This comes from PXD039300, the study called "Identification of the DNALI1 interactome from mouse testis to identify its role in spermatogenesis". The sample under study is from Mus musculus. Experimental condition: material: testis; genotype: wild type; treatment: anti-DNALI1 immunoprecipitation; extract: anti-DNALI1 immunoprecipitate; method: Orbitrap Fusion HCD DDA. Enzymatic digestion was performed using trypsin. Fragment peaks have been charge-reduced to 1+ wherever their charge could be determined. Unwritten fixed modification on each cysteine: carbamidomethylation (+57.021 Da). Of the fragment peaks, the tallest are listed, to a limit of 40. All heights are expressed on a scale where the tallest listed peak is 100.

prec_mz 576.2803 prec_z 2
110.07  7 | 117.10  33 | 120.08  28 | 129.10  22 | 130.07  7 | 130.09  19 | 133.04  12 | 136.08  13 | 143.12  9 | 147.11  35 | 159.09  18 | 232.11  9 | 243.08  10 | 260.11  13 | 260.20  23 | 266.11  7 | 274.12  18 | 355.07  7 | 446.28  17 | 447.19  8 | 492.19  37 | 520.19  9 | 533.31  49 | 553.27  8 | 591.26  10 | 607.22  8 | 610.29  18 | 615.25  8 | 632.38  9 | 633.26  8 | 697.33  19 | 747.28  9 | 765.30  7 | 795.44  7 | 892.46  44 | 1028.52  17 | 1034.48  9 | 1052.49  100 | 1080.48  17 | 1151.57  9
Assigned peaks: 147.11 y1; 260.20 y2; 446.28 y3; 533.31 y4; 632.38 y5; 795.44 y6; 892.46 y7; 1052.49 y8; 260.11 b2; 520.19 b4; 129.10 y1-H2O; 130.09 y1-NH3; 1034.48 y8-H2O; 232.11 a2; 492.19 a4; 274.12 int. SW; 447.19 int. N(-nh3)YVS; 133.04 imm. C(cam); 136.08 imm. Y; 159.09 imm. W
Rank 1: VCN(-nh3)YVSWIK [75%]; alternatively another sequence or form [25%]